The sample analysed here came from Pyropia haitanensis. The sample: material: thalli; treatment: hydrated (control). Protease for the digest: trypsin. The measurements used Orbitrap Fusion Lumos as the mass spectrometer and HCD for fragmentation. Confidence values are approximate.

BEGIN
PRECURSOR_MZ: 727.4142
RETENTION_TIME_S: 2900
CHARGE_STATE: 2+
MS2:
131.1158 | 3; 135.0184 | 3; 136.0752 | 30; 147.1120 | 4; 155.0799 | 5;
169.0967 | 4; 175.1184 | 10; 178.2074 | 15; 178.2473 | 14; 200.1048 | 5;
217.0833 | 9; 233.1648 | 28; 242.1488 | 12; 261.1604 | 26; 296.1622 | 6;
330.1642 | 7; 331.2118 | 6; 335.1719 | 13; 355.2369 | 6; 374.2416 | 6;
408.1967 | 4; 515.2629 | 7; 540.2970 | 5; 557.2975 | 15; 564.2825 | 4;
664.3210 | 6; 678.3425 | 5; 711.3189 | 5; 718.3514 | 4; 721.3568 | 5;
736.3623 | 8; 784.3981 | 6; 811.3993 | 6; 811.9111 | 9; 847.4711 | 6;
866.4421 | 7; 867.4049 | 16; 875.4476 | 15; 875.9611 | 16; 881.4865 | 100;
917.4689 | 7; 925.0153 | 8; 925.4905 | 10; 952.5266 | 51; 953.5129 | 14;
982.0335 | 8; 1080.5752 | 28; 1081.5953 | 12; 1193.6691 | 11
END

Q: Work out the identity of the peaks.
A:
* 175.1184 = y1
* 331.2118 = y3
* 557.2975 = y5
* 881.4865 = y8
* 952.5266 = y9
* 1080.5752 = y10
* 1193.6691 = y11
* 261.1604 = b2
* 374.2416 = b3
* 233.1648 = a2
* 169.0967 = internal AP
* 200.1048 = internal QA
* 242.1488 = internal LQ
* 355.2369 = internal LLQ

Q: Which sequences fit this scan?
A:
1. FLLQAPNLPEGVR	very strong, 99%

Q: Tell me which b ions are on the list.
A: b2 and b3.